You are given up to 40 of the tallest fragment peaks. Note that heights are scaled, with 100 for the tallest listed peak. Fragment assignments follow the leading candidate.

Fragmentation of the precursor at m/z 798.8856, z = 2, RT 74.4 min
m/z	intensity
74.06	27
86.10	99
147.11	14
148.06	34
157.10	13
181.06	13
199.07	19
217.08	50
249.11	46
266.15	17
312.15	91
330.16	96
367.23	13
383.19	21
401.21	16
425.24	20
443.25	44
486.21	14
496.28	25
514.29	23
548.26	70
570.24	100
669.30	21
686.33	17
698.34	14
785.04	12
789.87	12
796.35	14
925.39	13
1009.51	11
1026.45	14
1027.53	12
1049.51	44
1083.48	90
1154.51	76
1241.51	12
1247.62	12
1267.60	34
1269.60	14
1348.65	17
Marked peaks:
| m/z | ion |
|---|---|
| 148.06 | y1 +E |
| 249.11 | y2 +T |
| 548.26 | y5 +PTT |
| 1026.45 | y9 |
| 1083.48 | y10 +G |
| 1154.51 | y11 +A |
| 1267.60 | y12 +I |
| 217.08 | b2 +ES |
| 330.16 | b3 +I |
| 443.25 | b4 +I |
| 514.29 | b5 +A |
| 686.33 | b7 +GD |
| 1049.51 | b10 +IE(+21.98)V |
| 1247.62 | b12 +PT |
| 1348.65 | b13 +T |
| 312.15 | b3-H2O |
| 425.24 | b4-H2O |
| 496.28 | b5-H2O |
| 789.87 | precursor-H2O^2 |
| 74.06 | T immonium |
| 86.10 | L/I immonium |
Rank 1: ESIIAGDIEVPTTTE plus a sodium ion in place of a proton (+21.982 Da), site not determined (90%)
Protein: ABC transporter (HFX_1477, I3R4M5); Protein positions: 360-374; Organism: Haloferax mediterranei; Neutral mass: 1595.757 Da

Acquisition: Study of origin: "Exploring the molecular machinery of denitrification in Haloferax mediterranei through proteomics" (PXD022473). The origin of the sample is Haloferax mediterranei ATCC 33500. Conditions of this sample: strain: R-4 (ATCC 33500); material: membrane fraction (detergent micelles); genotype: wild type; treatment: anaerobic with 50 mM nitrate (denitrifying); time: 6 days anaerobic incubation; medium: 20% salt water with 0.5% yeast extract; extract: Triton X-100 solubilised membrane proteins; method: reversed-phase peptide LC, positive ESI QTOF, Auto MS/MS. Digest: trypsin. For these spectra the fragmentation method was CID.